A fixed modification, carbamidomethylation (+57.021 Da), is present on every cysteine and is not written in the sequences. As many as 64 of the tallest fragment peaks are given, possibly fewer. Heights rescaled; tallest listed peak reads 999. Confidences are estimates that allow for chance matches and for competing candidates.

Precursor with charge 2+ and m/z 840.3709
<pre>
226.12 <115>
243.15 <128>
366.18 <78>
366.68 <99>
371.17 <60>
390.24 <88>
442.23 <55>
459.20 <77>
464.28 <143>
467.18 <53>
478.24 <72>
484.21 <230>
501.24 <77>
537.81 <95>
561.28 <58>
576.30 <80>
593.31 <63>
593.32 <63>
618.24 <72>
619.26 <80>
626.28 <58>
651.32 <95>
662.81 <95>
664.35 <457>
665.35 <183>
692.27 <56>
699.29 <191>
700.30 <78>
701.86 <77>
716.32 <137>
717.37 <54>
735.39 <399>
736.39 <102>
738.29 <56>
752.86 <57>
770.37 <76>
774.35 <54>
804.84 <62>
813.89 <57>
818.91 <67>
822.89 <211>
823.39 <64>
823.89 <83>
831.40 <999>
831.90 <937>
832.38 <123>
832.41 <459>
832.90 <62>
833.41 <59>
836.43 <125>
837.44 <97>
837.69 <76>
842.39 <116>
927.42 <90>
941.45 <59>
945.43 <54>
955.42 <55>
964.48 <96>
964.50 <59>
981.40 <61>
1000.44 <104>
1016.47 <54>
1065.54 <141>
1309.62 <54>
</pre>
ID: QNEENTGATAAETSEK
Match probability: 99%
Next best: nothing close
Modifications: none
Bond coverage: 9 of 15
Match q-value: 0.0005
From protein: DNA-binding protein RAP1 (RAP1, P11938)
Position in protein: 46-61
Species: Saccharomyces cerevisiae
Neutral mass: 1678.727 Da
Cleavage: one end was not made by the enzyme
Peak annotations: 831.40 prec-H2O++ | 664.35 y6 | 735.39 y7 | 484.21 b4-NH3 | 699.29 b6-NH3 | 665.35 y6 13C | 464.28 y4 | 1065.54 y11 | 716.32 b6 | 243.15 b2 | 836.43 y8 | 226.12 b2-NH3 | 736.39 y7 13C | 964.48 y10 | 927.42 b9-H2O | 576.30 y5-NH3 | 700.30 b6-NH3 13C | 501.24 b4 | 593.31 y5 | 945.43 b9 | 1016.47 b10

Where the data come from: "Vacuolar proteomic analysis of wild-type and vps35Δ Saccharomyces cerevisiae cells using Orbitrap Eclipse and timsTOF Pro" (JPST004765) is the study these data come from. The biological source of the sample is Saccharomyces cerevisiae. Sample details: strain: BY4741; material: isolated vacuoles; genotype: vps35 deletion; time: stationary phase. The enzyme used for digestion was trypsin. Fragment tolerance: 0.5 m/z.